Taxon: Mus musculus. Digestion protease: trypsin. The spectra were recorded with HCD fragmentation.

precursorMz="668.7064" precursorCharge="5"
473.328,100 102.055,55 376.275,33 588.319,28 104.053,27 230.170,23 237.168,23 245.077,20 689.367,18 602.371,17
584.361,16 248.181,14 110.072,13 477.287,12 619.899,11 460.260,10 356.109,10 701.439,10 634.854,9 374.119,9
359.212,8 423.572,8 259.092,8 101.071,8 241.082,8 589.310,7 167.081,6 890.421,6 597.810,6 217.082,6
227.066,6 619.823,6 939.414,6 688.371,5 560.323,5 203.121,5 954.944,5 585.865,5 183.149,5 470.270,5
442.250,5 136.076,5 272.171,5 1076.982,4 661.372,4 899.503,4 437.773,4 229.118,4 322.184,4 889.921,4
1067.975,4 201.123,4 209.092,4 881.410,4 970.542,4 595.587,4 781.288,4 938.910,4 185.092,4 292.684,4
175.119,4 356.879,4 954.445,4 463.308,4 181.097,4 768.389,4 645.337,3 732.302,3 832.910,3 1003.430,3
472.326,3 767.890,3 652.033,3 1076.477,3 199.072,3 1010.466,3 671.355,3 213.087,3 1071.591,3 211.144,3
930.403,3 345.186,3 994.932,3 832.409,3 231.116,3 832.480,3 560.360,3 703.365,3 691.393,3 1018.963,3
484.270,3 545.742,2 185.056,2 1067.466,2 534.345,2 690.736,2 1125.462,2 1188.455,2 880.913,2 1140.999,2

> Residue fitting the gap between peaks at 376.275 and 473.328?
Measured gap 97.053 versus residue mass 97.053: a match to proline (P).

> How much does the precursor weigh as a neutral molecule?
3338.496 Da = 5 × (m/z − 1.00728).

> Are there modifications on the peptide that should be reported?
Yes, modified as follows: a TMT 6/10/11-plex tag on the N-terminus, phosphorylation on S11 and a TMT 6/10/11-plex tag on K24.

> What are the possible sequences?
(tmt)-ETQTPLATHQS(ph)EEDEEDEEMVEPK(tmt)
ID confidence: good, 90%
Runners-up: (tmt)-ETQTPLAT(ph)HQSEEDEEDEEMVEPK(tmt) (speculative, 10%)

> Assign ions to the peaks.
101.071 (Q immonium), 102.055 (E immonium), 104.053 (M immonium), 110.072 (H immonium), 183.149 (internal PL-CO), 201.123 (internal VE-CO), 203.121 (internal MV-CO), 211.144 (internal PL), 217.082 (internal ED-CO), 227.066 (internal ED-H2O), 229.118 (internal VE), 230.170 (tag ion), 231.116 (internal MV), 237.168 (y2²⁺), 241.082 (internal EE-H2O), 245.077 (internal ED), 259.092 (internal EE), 292.684 (y3-H2O²⁺), 356.109 (internal EED-H2O), 359.212 (b1), 374.119 (internal EED), 376.275 (y1), 442.250 (b2-H2O), 460.260 (b2), 473.328 (y2), 560.323 (a3), 584.361 (y3-H2O), 588.319 (b3), 602.371 (y3), 661.372 (a4), 671.355 (b4-H2O), 689.367 (b4), 701.439 (y4), 703.365 (b11-H3PO4²⁺), 767.890 (b12-H3PO4²⁺), 768.389 (b12-H3PO4²⁺ isotope), 832.409 (b13-H3PO4²⁺), 832.480 (y5), 832.910 (b13-H3PO4²⁺ isotope), 889.921 (b14-H3PO4²⁺), 890.421 (b14-H3PO4²⁺ isotope), 899.503 (b6), 930.403 (b14-NH3²⁺), 938.910 (b14²⁺), 939.414 (b14²⁺ isotope), 954.445 (b15-H3PO4²⁺), 954.944 (b15-H3PO4²⁺ isotope), 970.542 (b7), 1003.430 (b15²⁺), 1018.963 (b16-H3PO4²⁺), 1071.591 (b8), 1076.477 (b17-H3PO4²⁺), 1076.982 (b17-H3PO4²⁺ isotope), 1125.462 (b17²⁺), 1140.999 (b18-H3PO4²⁺)